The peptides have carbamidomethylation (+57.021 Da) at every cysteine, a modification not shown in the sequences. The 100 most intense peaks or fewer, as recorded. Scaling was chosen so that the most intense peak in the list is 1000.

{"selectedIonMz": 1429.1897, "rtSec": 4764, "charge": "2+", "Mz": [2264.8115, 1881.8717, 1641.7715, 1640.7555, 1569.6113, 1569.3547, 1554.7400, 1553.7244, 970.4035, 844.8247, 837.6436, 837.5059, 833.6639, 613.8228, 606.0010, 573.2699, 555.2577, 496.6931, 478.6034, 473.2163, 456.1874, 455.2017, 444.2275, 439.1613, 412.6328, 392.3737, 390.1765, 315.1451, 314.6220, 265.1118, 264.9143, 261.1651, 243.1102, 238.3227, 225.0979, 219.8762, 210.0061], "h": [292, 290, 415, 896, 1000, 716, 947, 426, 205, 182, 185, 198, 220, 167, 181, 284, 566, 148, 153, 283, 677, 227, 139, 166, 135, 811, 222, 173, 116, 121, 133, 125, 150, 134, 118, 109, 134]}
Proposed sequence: QNFTVAWQELSPESEVEETYMLVK
Certainty: 0.60
Precursor neutral mass: 2856.365 Da
Explained peaks: 225.10 (b2-H2O), 243.11 (b2), 390.18 (b3), 473.22 (b4-H2O), 573.27 (b5-NH3), 1553.72 (y13), 1640.76 (y14), 1641.77 (y14 iso1)

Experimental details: The biological source of the sample is Schistosoma mansoni. Recorded for this sample: material: esophageal fragment; time: adult, 45 days after mouse infection. The protease used was trypsin.